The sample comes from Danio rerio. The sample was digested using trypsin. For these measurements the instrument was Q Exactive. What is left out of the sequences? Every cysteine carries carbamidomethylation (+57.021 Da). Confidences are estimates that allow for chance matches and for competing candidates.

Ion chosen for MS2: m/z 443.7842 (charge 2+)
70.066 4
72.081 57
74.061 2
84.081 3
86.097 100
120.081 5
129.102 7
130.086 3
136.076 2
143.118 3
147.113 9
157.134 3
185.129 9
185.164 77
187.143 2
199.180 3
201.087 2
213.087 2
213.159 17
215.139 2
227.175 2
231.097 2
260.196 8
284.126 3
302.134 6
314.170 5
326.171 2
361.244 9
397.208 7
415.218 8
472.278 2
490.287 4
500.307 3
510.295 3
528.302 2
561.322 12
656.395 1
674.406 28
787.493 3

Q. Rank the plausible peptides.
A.
* VILAETLK (high, 99%)

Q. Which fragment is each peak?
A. {"147.113": "y(1)", "260.196": "y(2)", "361.244": "y(3)", "490.287": "y(4)", "561.322": "y(5)", "674.406": "y(6)", "787.493": "y(7)", "213.159": "b(2)", "129.102": "y(1)-H2O", "130.086": "y(1)-NH3", "472.278": "y(4)-H2O", "656.395": "y(6)-H2O", "185.164": "a(2)", "157.134": "LA-CO internal", "185.129": "LA internal", "187.143": "TL-CO internal", "199.180": "IL-CO internal", "201.087": "AE internal", "213.087": "ET-H2O internal", "215.139": "TL internal", "227.175": "IL internal", "231.097": "ET internal", "284.126": "AET-H2O internal", "302.134": "AET internal", "314.170": "LAE internal", "415.218": "LAET internal", "72.081": "imm(V)", "74.061": "imm(T)", "84.081": "imm(K-NH3)", "86.097": "imm(L/I)"}